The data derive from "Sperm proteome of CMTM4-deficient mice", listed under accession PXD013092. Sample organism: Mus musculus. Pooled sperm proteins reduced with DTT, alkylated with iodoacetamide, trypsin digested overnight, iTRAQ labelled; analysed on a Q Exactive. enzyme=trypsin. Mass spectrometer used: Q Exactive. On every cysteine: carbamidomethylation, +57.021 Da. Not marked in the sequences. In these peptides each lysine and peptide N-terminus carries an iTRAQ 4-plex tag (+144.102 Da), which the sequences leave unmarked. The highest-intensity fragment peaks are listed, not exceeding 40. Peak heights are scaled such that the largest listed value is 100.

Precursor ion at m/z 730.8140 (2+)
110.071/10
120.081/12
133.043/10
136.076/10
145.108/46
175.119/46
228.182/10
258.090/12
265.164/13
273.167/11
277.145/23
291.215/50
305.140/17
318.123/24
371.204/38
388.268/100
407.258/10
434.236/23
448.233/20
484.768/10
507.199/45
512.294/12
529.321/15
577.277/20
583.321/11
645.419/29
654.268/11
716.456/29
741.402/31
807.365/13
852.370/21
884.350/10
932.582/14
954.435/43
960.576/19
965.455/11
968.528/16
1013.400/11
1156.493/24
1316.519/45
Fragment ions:
- Imm-F, 120.081
- Imm-C(cam), 133.043
- intact tag, 145.108
- y1, 175.119
- a1, 277.145
- b1, 305.140
- y2-NH3, 318.123
- y3, 448.233
- b3, 507.199
- y4, 577.277
- b4, 654.268
- y6, 807.365
- b6, 884.350
- y7, 954.435
- b7, 1013.400
- y9, 1156.493
Ranking:
  CSDFTEEICR - 0.99
Modifications: only the fixed ones; Calculated mass: 1459.6194 Da; Backbone bonds with an ion: 6 of 9; Protein match: Isocitrate dehydrogenase [NAD] subunit alpha, mitochondrial (Idh3a, Q9D6R2); Position in protein: 351-360; Precursor neutral mass: 1459.613 Da; Residues whose order the peaks leave open: S2-D3, T5-E6, I8-C9